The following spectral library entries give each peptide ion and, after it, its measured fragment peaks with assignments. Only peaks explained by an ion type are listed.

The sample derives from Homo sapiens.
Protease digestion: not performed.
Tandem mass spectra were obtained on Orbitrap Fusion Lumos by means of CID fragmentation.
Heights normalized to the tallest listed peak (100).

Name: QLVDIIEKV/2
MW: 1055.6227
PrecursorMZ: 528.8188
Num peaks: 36
214.155 6 a2
215.103 5 int VD
224.139 16 b2-18
227.175 5 int II
229.154 4 y2-17
240.134 34 int EK-18
242.149 8 b2
246.181 34 y2
258.145 5 int EK
323.207 9 b3-18
324.191 14 b3-17
341.218 7 b3
357.212 18 y3-18
371.228 16 int IEK
375.223 40 y3
408.247 9 y7^2+
438.234 55 b4-18
439.217 64 b4-17
461.765 11 b8-17^2+
470.278 49 b8^2+
488.307 97 y4
551.318 39 b5-18
552.301 67 b5-17
569.328 4 b5
601.391 54 y5
664.403 54 b6-18
665.388 50 b6-17
682.415 4 b6
698.409 5 y6-18
716.418 85 y6
793.445 100 b7-18
811.455 19 b7
815.487 63 y7
921.540 18 b8-18
922.527 28 b8-17
939.549 5 b8
Confidence: 0.99

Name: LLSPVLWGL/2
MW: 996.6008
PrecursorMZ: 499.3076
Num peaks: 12
189.123 25 y2
227.174 5 b2
300.170 35 int LW
314.206 13 b3
357.189 4 y3-18
375.201 76 y3
470.279 5 y4-18
510.329 53 b5
623.412 100 b6
684.406 26 y6
809.491 78 b7
866.519 4 b8
Confidence: 0.99

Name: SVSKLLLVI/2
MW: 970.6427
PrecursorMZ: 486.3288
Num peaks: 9
159.113 12 a2
213.160 17 y2-18
231.170 39 y2
344.254 33 y3
402.235 11 b4
420.783 57 b8^2+
628.401 72 b6
741.486 60 b7
785.547 100 y7
Confidence: 0.99

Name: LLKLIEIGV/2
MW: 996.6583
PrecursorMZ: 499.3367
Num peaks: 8
199.181 12 a2
417.233 62 y4
530.319 13 y5
581.436 100 b5
643.405 14 y6
710.482 24 b6
771.496 47 y7
823.562 75 b7
Confidence: 0.99